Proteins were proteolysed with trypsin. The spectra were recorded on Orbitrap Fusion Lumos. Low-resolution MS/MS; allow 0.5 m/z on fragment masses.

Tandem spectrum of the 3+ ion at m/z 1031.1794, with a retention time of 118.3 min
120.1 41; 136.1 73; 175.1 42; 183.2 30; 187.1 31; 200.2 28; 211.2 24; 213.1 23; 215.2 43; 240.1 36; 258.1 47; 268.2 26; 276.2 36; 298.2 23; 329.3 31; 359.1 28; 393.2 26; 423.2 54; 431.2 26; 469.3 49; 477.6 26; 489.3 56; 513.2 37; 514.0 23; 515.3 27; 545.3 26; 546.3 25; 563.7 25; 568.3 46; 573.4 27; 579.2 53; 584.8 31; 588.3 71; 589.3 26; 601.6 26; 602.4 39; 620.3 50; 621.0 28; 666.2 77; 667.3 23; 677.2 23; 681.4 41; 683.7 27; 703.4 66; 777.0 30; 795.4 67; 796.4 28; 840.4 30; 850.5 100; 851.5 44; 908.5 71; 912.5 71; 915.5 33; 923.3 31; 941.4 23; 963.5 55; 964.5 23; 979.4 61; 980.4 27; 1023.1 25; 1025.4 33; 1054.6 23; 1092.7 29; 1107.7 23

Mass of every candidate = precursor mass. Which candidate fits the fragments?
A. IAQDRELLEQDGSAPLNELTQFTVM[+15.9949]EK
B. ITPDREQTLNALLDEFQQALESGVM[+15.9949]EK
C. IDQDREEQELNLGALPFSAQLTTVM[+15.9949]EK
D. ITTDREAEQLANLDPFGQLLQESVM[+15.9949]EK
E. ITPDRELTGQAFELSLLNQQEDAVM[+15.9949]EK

Chosen: B (ITPDREQTLNALLDEFQQALESGVM[+15.9949]EK). Matches among the b and y ions: 4 for A, 16 for B, 2 for C, 8 for D and 4 for E.

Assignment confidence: confident
Labelled peaks: imm. F 120.1; a_2 187.1; b_2 215.2; y_2 276.2; y_3 423.2; y_5 579.2; b_10 2+ 584.8; b_11 2+ 620.3; y_6 666.2; y_6 isotope 667.3; b_12 2+ 677.2; y_7 795.4; y_7 isotope 796.4; b_7 840.4; y_8 908.5; b_8 941.4; y_9 979.4; y_9 isotope 980.4; prec-H2O 3+ 1025.4; b_9 1054.6; b_19 2+ 1092.7; y_10 1107.7